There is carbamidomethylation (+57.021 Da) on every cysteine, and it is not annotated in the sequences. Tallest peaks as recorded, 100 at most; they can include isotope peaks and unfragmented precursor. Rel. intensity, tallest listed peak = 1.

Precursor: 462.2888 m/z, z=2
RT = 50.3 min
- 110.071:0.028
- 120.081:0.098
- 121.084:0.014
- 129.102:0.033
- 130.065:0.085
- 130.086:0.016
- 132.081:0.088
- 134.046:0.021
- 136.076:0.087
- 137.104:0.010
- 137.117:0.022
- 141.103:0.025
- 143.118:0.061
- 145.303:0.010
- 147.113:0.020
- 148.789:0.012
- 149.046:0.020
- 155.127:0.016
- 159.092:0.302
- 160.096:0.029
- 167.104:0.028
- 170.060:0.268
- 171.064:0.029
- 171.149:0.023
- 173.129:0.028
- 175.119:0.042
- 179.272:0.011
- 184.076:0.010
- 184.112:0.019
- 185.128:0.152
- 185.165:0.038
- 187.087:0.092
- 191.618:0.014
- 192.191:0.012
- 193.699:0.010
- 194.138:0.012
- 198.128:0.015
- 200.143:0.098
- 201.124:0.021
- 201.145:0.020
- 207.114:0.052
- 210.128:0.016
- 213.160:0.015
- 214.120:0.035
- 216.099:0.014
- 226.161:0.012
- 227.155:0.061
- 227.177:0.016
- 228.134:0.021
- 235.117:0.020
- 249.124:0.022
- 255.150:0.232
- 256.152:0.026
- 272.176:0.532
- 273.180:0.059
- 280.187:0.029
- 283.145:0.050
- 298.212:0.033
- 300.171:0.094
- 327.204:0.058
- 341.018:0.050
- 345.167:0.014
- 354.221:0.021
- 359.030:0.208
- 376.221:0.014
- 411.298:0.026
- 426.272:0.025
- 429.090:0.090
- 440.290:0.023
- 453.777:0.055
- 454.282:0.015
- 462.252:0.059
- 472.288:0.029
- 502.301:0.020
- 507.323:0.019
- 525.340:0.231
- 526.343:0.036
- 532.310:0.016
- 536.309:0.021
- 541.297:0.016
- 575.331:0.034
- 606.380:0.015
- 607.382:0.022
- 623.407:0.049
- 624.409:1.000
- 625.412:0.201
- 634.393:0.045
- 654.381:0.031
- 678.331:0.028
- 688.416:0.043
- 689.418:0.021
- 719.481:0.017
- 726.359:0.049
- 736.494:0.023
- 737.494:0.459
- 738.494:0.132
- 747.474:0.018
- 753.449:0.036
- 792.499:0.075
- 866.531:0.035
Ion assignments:
y1+ 185.128
y2+ 298.212
y3+ 411.298
y4+ 525.340
y5+ 624.409
y6+ 737.494
b2+ 300.171
y5-NH3+ 607.382
a2+ 272.176
parent-NH3++ 453.777
IV-CO internal 185.165
IV internal 213.160
VN internal 214.120
LI internal 227.177
NL internal 228.134
IVN internal 327.204
IVNL internal 440.290
imm(W) 159.092
imm(W) M+1 160.096
a2+ M+1 273.180
parent-NH3++ M+1 454.282
y4+ M+1 526.343
y5+ M+1 625.412
y6+ M+1 738.494
Leading candidate: WIVNLIR(+10.01)
ID confidence: firm
Also possible: none found
PTMs: a heavy SILAC label on R7 | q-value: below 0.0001 | From protein: Eukaryotic translation initiation factor 3 subunit E (EIF3E, P60228) | Residues: 370-376 | Organism: Homo sapiens | Order not shown by the fragments: none

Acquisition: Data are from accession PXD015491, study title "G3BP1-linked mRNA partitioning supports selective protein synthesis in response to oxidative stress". The sample analysed here came from Homo sapiens. Sample details: strain: PC-3; material: cells; extract: streptavidin pull-down of APEX-biotinylated proteins; silac mix: light empty-vector APEX control and heavy APEX-G3BP1. Digestion enzyme: trypsin. Data were collected with HCD fragmentation on Orbitrap Fusion Lumos.